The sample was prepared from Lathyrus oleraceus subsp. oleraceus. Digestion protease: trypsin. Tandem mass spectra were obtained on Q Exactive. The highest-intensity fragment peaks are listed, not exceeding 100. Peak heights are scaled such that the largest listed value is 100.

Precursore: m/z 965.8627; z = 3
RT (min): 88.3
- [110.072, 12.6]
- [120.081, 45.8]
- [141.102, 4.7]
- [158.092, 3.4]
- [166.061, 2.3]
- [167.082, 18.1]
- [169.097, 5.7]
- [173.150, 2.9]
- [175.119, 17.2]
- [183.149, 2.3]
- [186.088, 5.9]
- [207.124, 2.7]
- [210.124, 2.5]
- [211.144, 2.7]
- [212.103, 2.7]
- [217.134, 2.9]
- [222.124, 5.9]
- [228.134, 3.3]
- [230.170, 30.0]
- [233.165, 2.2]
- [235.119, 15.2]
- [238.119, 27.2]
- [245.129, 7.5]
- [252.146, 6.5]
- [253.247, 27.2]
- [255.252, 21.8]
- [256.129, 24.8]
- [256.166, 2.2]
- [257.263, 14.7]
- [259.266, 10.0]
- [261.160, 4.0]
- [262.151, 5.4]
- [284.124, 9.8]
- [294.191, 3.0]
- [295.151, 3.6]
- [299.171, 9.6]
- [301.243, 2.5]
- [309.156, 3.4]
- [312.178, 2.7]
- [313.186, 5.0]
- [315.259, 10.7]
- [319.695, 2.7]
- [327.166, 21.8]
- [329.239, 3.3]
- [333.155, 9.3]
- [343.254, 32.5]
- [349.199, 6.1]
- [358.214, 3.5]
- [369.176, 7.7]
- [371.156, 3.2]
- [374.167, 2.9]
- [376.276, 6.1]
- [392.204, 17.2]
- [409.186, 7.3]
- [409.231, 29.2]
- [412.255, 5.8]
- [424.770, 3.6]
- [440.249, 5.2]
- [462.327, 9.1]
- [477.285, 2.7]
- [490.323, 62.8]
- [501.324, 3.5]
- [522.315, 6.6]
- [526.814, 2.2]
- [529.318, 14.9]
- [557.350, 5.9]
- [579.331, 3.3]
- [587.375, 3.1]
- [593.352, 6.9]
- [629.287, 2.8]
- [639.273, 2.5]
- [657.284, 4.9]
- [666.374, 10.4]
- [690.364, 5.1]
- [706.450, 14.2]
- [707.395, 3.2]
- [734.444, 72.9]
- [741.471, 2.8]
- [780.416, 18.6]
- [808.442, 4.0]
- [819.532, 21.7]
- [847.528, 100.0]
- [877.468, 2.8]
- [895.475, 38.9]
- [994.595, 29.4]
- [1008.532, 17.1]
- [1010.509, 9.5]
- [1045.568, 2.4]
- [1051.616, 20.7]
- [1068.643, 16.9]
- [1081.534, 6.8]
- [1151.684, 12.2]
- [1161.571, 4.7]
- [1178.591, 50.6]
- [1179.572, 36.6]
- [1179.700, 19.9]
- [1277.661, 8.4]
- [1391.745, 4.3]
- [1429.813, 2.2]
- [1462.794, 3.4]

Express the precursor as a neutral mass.
2894.566 Da = 3 × (m/z − 1.00728).

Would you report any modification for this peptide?
Yes. Modification list: a TMT 6/10/11-plex tag on the N-terminus.

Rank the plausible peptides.
(tmt)-LFPFLFGQPSAALVPADSTNALPHR, confident

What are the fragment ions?
y1 = 175.12, y2 = 312.18, y3 = 409.23, y4 = 522.32, y5 = 593.35, y6 = 707.40, y7 = 808.44, y8 = 895.48, y9 = 1010.51, y10 = 1081.53, y11 = 1178.59, y12 = 1277.66, b1 = 343.25, b2 = 490.32, b3 = 587.38, b4 = 734.44, b5 = 847.53, b6 = 994.60, b7 = 1051.62, y1-17 = 158.09, y2-17 = 295.15, y3-17 = 392.20, y6-17 = 690.36, y8-18 = 877.47, y11-17 = 1161.57, a1 = 315.26, a2 = 462.33, a4 = 706.45, a5 = 819.53, internal PA-28 = 141.10, internal PA = 169.10, internal LP-28 = 183.15, internal GQ = 186.09, internal PH-28 = 207.12, internal LP = 211.14, internal FP-28 = 217.13, internal FL-28 = 233.17, internal PH = 235.12, internal PSA-18 = 238.12, internal FP = 245.13, internal PSA = 256.13, internal AAL = 256.17, internal FL = 261.16, internal PAD = 284.12, internal NAL = 299.17, internal PSAA = 327.17, internal FGQ = 333.16, internal PFL = 358.21, internal PADS = 371.16, internal STNA = 374.17, internal PSAAL = 440.25, Imm-H = 110.07, Imm-F = 120.08, cleaved tag = 230.17